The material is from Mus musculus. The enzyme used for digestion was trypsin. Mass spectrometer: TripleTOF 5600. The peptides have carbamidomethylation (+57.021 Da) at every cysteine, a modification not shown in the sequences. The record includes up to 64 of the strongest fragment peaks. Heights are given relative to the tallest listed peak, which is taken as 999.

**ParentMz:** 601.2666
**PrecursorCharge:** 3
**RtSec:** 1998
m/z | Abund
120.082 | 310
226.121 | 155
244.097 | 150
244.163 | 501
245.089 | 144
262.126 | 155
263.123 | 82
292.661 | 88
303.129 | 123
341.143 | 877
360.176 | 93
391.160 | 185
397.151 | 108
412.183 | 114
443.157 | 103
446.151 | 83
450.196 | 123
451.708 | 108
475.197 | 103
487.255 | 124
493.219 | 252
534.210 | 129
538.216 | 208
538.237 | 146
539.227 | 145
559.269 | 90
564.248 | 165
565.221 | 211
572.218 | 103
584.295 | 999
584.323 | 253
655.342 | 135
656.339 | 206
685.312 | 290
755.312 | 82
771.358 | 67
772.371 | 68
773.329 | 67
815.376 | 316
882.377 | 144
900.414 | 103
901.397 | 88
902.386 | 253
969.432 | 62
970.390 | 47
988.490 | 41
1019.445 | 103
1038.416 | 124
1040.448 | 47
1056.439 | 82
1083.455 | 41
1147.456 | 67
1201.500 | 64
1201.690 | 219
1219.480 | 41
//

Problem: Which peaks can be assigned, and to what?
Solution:
| m/z | ion |
|---|---|
| 244.163 | y2+ |
| 487.255 | y5+ |
| 584.295 | y6+ |
| 292.661 | y6++ |
| 655.342 | y7+ |
| 815.376 | y8+ |
| 902.386 | y9+ |
| 451.708 | y9++ |
| 391.160 | b3+ |
| 538.237 | b4+ |
| 1147.456 | b9+ |
| 245.089 | b2-NH3+ |
| 755.312 | b6-NH3+ |
| 882.377 | b7-H2O+ |
| 970.390 | b8-NH3+ |
| 901.397 | precursor++ |
| 226.121 | internal APG |
| 303.129 | internal SQS |
| 120.082 | imm F |

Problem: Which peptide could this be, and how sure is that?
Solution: {"FNEFFSQSCAPGADPK": "near certain, 99%"}

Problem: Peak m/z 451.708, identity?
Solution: m/z 451.708: y9++, the last 9 residues (SCAPGADPK), charge 2+.

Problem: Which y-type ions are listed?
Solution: y2, y5, y6, y7, y8 and y9.

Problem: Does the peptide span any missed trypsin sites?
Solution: It has none.

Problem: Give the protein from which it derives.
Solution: Lactotransferrin (Ltf, P08071), residues 501 to 516.